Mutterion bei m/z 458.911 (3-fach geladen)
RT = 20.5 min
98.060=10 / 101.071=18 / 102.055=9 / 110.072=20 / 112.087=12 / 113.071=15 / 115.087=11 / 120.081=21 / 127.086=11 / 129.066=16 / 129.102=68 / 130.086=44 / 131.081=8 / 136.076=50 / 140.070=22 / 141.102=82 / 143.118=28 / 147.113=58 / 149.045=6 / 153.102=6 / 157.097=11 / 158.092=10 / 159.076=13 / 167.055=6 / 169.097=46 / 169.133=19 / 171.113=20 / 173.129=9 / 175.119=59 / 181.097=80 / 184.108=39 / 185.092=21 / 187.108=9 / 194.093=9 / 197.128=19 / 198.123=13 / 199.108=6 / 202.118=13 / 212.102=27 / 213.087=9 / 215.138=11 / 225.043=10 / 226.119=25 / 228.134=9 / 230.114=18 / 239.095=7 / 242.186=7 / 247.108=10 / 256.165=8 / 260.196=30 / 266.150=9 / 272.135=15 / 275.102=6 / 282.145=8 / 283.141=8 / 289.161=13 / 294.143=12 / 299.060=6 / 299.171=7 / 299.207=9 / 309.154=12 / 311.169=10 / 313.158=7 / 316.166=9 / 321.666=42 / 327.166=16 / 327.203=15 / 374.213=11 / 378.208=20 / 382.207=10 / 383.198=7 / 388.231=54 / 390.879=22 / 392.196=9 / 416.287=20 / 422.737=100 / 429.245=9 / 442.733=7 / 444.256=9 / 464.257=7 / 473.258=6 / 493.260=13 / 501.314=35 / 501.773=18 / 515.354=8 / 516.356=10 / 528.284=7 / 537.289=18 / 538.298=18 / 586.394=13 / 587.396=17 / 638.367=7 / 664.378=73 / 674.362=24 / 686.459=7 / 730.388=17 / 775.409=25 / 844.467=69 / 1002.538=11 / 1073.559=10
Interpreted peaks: 175.119 (y1 +R); 289.161 (y2 +N); 388.231 (y3 +V); 501.314 (y4 +L); 664.378 (y5 +Y); 157.097 (b1 +(+57.02)-V); 382.207 (b4 +PAG); 158.092 (y1-NH3); 272.135 (y2-NH3); 129.102 (a1); 212.102 (int. AGT-H2O); 226.119 (int. PAG); 230.114 (int. AGT); 327.166 (int. PAGT); 327.203 (int. LVN); 112.087 (Imm-R-NH3); 136.076 (Imm-Y)
ID: (+57.02)-VPAGTPMYLVNR
Reliability: moderate, 65%
Competing matches: VPAGTPM(+57.02)YLVNR (very low, 5%)
Measured neutral mass: 1373.711 Da

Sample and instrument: Cleaved with trypsin. How were the ions fragmented? By HCD.